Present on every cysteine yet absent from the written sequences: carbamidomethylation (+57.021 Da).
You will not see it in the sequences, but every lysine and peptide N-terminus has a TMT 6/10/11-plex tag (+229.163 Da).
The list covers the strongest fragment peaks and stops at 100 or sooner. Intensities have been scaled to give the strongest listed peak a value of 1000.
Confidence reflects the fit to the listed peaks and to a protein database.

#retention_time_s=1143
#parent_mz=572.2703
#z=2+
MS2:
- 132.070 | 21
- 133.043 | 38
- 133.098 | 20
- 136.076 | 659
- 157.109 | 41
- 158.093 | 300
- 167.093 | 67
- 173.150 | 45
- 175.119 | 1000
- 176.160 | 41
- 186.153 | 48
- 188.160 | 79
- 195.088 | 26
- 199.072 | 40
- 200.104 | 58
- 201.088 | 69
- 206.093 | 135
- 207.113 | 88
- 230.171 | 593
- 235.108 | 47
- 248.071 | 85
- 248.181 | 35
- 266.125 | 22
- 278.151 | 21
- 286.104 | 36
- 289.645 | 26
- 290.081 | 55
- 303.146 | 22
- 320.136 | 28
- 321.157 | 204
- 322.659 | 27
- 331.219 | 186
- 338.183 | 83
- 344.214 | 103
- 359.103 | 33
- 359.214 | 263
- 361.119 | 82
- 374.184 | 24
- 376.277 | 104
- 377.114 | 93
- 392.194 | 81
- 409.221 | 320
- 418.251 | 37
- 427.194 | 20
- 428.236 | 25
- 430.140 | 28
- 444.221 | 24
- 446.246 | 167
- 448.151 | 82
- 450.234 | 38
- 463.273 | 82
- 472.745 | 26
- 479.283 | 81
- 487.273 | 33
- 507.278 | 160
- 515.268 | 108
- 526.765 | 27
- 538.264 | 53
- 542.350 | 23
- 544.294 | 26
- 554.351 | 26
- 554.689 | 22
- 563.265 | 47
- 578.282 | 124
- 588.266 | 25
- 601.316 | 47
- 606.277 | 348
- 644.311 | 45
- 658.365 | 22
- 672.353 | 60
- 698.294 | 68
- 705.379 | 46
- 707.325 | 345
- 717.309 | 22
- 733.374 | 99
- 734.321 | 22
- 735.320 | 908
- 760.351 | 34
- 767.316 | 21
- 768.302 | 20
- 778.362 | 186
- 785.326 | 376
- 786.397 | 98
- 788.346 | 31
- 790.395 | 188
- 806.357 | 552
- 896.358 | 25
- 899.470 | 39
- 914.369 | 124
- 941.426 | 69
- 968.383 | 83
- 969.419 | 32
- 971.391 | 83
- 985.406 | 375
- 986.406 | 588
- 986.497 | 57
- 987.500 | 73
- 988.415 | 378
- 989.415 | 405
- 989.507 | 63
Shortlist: {"ESCEAYR": "99%"}
Modified residues: only the fixed ones; Theoretical neutral mass: 1142.5229 Da; Matched intensity: 63%; Backbone bonds with an ion: 6 of 6; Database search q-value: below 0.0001
What each peak is: 133.043 (immonium C(cam)), 136.076 (immonium Y), 157.109 (y1-H2O), 158.093 (y1-NH3), 175.119 (y1), 201.088 (internal-EA), 207.113 (internal-AY-CO), 230.171 (intact tag), 235.108 (internal-AY), 248.071 (internal-SC), 290.081 (internal-CE), 321.157 (y2-NH3), 331.219 (a1), 338.183 (y2), 359.103 (internal-SCE-H2O), 359.214 (b1), 361.119 (internal-CEA), 377.114 (internal-SCE), 392.194 (y3-NH3), 409.221 (y3), 418.251 (a2), 428.236 (b2-H2O), 446.246 (b2), 448.151 (internal-SCEA), 538.264 (y4), 563.265 (precursor-H2O 2+), 578.282 (a3), 588.266 (b3-H2O), 606.277 (b3), 698.294 (y5), 707.325 (a4), 717.309 (b4-H2O), 735.320 (b4), 767.316 (y6-H2O), 768.302 (y6-NH3), 778.362 (a5), 785.326 (y6), 788.346 (b5-H2O), 806.357 (b5), 941.426 (a6), 969.419 (b6)

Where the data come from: This one is from Mus musculus. Sample conditions: material: spinal cord, Triton X-100 insoluble fraction; extract: 0.5% Triton X-100 insoluble fraction. Protein digestion was performed with trypsin. The experiment used Orbitrap Fusion Lumos as its mass spectrometer.